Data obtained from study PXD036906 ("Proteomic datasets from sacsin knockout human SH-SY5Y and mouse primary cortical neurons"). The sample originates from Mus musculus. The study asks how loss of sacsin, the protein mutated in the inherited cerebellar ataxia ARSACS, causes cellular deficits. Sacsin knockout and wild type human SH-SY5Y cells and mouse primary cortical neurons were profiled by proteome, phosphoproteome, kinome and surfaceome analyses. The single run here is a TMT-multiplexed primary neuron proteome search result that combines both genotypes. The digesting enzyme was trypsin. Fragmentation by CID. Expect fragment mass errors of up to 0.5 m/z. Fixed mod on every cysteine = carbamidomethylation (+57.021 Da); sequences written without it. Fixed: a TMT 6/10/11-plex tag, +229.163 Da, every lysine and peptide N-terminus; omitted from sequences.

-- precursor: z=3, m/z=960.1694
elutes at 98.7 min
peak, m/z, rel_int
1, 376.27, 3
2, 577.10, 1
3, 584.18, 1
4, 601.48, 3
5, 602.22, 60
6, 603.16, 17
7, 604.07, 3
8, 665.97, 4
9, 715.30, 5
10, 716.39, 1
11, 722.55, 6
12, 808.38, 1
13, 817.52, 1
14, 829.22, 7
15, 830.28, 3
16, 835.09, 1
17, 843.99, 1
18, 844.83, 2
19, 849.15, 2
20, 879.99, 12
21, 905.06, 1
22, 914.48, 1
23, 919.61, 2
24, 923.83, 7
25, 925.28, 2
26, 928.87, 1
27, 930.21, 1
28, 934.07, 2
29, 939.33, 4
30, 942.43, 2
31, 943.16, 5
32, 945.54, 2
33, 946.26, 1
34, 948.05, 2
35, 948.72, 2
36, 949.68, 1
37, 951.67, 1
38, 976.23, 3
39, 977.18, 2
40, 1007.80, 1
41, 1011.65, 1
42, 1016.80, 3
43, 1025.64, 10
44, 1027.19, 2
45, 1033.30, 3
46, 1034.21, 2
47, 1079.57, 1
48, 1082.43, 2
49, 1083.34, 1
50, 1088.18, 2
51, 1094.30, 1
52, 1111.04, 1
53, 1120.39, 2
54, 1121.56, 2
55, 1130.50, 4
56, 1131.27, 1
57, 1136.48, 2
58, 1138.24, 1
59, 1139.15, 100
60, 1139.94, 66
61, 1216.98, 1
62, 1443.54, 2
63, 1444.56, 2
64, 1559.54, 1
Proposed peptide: VMQQLTEEAALDEASGFNIPEK, 0.90
Modified residues: only the fixed ones
Precursor mass error: +1.0 ppm
Backbone bonds with an ion: 6 of 21
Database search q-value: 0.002
Observed mass: 2877.486 Da
Fragment annotation: 376.27 y1, 602.22 y3, 603.16 y3 13C, 715.30 y4, 716.39 y4 13C, 879.99 b14^2, 976.23 y6, 1025.64 y17^2 or b17^2, 1033.30 y7, 1139.15 b19^2